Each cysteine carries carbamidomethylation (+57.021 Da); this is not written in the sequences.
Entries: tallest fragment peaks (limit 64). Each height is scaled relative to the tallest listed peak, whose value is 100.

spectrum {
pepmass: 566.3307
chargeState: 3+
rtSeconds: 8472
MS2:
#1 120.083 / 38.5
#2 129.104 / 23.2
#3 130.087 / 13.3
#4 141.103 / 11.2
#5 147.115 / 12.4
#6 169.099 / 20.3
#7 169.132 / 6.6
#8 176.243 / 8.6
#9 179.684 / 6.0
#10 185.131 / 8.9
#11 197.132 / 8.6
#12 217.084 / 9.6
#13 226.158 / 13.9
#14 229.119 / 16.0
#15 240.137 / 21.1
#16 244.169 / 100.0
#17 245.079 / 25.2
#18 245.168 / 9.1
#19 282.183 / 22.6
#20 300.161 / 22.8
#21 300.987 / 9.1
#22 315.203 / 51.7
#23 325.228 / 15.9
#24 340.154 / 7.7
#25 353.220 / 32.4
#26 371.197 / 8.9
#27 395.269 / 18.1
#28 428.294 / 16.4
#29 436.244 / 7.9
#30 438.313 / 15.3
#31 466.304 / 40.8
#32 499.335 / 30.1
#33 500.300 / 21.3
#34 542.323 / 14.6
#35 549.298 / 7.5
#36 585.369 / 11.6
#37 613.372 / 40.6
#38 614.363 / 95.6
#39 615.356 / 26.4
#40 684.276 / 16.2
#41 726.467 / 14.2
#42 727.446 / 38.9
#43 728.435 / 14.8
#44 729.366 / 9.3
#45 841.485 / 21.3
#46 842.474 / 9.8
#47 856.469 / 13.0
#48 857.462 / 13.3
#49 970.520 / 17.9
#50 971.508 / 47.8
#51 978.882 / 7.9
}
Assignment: APAIIFIDELDAIAPK (confidence 99%)
Elemental formula: C80H129N17O23; Calculated monoisotopic mass: 1695.9447 Da; Explained intensity: 78%; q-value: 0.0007; Protein match: Transitional endoplasmic reticulum ATPase (VCP, P55072); Taxon: Homo sapiens
Annotation:
mz,ion
147.115,y1
244.169,y2
315.203,y3
428.294,y4
499.335,y5
614.363,y6
727.446,y7
856.469,y8
971.508,y9
169.099,b2
240.137,b3
353.220,b4
466.304,b5
613.372,b6
726.467,b7
841.485,b8
970.520,b9
129.104,y1-18
130.087,y1-17
226.158,y2-18
141.103,a2
325.228,a4
438.313,a5
185.131,int. AI
217.084,int. DE-28
229.119,int. ID
245.079,int. DE
282.183,int. PAI
371.197,int. DAIA
395.269,int. PAII
120.083,imm(F)

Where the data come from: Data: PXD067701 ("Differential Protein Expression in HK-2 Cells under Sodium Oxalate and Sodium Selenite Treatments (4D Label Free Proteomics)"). The analysed material came from Homo sapiens. Sample conditions: strain: HK-2; material: cells. Enzyme: trypsin. Run on Q Exactive, fragmented with HCD.